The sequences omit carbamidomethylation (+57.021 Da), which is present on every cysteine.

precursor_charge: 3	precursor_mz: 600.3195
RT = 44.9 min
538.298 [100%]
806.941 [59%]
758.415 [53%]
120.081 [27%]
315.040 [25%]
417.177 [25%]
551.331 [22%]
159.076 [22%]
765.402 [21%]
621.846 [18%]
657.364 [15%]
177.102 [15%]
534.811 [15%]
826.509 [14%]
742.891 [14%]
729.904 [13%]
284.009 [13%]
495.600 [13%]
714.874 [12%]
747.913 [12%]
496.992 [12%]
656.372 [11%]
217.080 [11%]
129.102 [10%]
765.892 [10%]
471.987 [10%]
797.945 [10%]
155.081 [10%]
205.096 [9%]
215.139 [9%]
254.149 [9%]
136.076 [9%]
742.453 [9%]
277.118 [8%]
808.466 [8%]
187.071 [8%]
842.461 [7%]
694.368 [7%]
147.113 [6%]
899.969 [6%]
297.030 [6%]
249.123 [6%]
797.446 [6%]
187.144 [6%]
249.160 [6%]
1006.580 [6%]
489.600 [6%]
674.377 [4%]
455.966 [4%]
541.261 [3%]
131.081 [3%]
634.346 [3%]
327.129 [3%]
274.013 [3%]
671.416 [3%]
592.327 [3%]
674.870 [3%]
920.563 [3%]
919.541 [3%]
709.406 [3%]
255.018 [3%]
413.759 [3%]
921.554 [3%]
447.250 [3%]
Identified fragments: 120.081: F immonium; 129.102: y1-H2O; 147.113: y1; 159.076: a2; 187.071: b2; 417.177: internal PGFD; 538.298: y14^3; 656.372: y11^2; 729.904: y12^2; 758.415: y13^2; 806.941: y14^2; 842.461: y15^2; 899.969: precursor^2
Sequence: DAPGFDPLRDAEVLRK
Match confidence: probable, 90%
Modifications: none
Molecular formula: C79H127N23O25
Backbone bonds with an ion: 6 of 15
Organism: Homo sapiens
Observed mass: 1797.937 Da
Order not shown by the fragments: D6-R15

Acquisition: The biological source of the sample is Homo sapiens. Fragmentation technique: HCD.